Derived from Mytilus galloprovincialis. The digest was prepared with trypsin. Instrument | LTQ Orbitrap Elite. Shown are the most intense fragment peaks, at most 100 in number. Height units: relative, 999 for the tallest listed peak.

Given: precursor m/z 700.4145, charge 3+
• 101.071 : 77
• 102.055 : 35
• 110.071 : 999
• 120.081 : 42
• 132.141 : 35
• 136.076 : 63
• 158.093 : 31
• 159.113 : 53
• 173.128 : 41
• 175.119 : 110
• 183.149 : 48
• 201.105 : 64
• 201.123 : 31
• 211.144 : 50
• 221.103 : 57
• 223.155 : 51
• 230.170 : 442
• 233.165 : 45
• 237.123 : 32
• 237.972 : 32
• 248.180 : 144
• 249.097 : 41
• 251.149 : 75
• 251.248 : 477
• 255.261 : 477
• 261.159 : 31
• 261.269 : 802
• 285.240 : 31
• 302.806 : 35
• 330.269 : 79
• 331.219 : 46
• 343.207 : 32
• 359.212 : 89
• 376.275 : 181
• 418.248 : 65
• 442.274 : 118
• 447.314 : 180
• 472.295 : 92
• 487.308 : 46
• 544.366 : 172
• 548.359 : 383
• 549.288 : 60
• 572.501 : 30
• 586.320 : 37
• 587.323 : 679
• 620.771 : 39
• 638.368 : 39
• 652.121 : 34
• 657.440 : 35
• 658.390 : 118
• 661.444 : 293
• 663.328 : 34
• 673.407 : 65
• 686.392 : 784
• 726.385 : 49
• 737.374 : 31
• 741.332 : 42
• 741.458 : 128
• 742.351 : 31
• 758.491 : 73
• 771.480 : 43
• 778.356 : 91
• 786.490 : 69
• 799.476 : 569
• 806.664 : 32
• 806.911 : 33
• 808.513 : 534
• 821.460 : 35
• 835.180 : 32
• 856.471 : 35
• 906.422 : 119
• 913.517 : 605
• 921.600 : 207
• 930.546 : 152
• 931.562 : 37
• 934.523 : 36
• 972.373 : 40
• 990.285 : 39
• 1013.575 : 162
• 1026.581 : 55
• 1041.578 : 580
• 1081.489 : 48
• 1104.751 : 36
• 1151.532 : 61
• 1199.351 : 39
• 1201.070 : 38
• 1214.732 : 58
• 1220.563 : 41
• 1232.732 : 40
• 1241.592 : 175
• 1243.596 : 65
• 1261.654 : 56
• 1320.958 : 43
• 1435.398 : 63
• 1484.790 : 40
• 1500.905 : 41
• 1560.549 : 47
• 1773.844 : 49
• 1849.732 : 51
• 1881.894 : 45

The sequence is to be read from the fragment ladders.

Precursor at m/z 700.4145 and 3+, hence neutral mass 2098.222 Da.

Starting from water plus a proton (19.018), the y series reads from the C-terminus:
y1 376.275: +357.257 = K(+229.16)
y2 447.314: +71.039 = A
y3 548.359: +101.045 = T
y4 661.444: +113.085 = L/I
y5 808.513: +147.069 = F
y6 921.600: +113.087 = L/I
Gap between the last y ion and the whole peptide (MH+): 1177.63 = an open gap

b ladder from the N-terminus, baseline proton = 1.007:
b1 359.212: +358.205 = E with the terminal +229.16
b2 472.295: +113.083 = L/I
b3 587.323: +115.028 = D
b4 686.392: +99.069 = V
b5 799.476: +113.084 = L/I
b6 913.517: +114.041 = N
b7 1041.578: +128.061 = Q

From b 1041.578, y 921.600 and the neutral mass: 137.06 = H

Answer: the peptide is (+229.16)-EIDVLNQHLFLTAK(+229.16), with calculated mass 2098.219 Da. These steps cannot tell L from I.

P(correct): 99%
Fragment assignments:
imm. Q: 101.071
imm. E: 102.055
imm. H: 110.071
imm. F: 120.081
internal HL-CO: 223.155
intact tag: 230.170
internal LF-CO: 233.165
internal HL: 251.149
internal LF: 261.159
a1+: 331.219
b1+: 359.212
y1+: 376.275
y2+: 447.314
b2+: 472.295
y3+: 548.359
b3+: 587.323
y4+: 661.444
b4+: 686.392
a5+: 771.480
b5+: 799.476
y5+: 808.513
b6+: 913.517
y6+: 921.600
b7+: 1041.578